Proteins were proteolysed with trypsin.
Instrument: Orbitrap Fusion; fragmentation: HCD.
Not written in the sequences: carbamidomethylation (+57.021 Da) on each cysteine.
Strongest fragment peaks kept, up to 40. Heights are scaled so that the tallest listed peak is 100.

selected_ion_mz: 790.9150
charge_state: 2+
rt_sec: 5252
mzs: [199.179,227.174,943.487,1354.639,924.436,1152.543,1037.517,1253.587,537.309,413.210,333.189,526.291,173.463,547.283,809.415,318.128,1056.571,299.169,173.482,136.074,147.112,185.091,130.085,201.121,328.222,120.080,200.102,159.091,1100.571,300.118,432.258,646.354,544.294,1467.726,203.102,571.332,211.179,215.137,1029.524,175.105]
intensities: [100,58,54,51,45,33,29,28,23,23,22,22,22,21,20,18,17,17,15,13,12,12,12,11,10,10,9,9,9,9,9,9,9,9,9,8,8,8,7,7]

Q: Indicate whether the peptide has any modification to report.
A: No reportable modification.

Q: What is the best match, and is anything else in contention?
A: ILTTDIDYVDVWK [99%]

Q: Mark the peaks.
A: 130.085 [y_1-17], 136.074 [immonium Y], 147.112 [y_1], 159.091 [immonium W], 175.105 [internal-TT-28], 185.091 [internal-TT-18], 199.179 [a_2], 203.102 [internal-TT], 215.137 [internal-LT], 227.174 [b_2], 300.118 [internal-TTD-18], 318.128 [internal-TTD], 328.222 [b_3], 333.189 [y_2], 432.258 [y_3], 526.291 [b_5-18], 544.294 [b_5], 547.283 [y_4], 646.354 [y_5], 809.415 [y_6], 924.436 [y_7], 1037.517 [y_8], 1152.543 [y_9], 1253.587 [y_10], 1354.639 [y_11], 1467.726 [y_12]

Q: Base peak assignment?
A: m/z 199.179 is identified as a_2, representing the first 2 residues (IL), charge 1+, minus CO.

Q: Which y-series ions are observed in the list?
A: y1, y2, y3, y4, y5, y6, y7, y8, y9, y10, y11 and y12.

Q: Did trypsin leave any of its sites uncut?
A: Missed cleavages: none.

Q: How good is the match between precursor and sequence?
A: A theoretical m/z of 790.9140 puts the error at +1.3 ppm.